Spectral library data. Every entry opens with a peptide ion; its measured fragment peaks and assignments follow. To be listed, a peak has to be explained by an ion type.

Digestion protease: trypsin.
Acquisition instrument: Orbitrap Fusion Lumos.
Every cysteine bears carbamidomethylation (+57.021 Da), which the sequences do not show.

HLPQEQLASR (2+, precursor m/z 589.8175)
175.119	21	y1
223.155	315	a2
226.119	14	PQ internal
251.150	239	b2
279.156	20	y5-17^2+
355.161	11	PQE internal
456.232	11	y8-17^2+
483.220	17	PQEQ internal
574.331	31	y5
596.305	10	PQEQL internal
703.375	36	y6
831.432	32	y7
910.471	13	y8-18
911.465	31	y8-17
928.486	999	y8
1041.571	54	y9
Reliability: secure, 99%

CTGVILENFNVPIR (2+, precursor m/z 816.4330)
175.119	79	y1
183.149	18	PI-28 internal
211.144	21	PI internal
234.090	97	a2
243.134	13	LE internal
244.075	50	b2-18
258.145	43	TGV internal
262.085	190	b2
262.117	26	NF internal
270.181	26	GVI internal
301.096	190	b3-18
319.107	386	b3
357.176	14	LEN internal
368.230	125	y3-17
371.229	26	TGVI internal
376.162	19	NFN internal
385.256	253	y3
390.180	226	a4
400.163	23	b4-18
418.176	173	b4
467.297	13	y4-17
475.230	17	NFNV internal
484.324	65	y4
503.264	27	a5
531.260	28	b5
581.341	26	y5-17
598.367	63	y5
745.434	109	y6
842.452	46	y7-17
859.479	342	y7
970.510	35	y8-18
971.493	43	y8-17
988.521	532	y8
1084.580	29	y9-17
1101.606	944	y9
1196.670	15	y10-18
1197.664	41	y10-17
1214.690	999	y10
1313.760	113	y11
1370.781	378	y12
1471.833	28	y13
Reliability: secure, 99%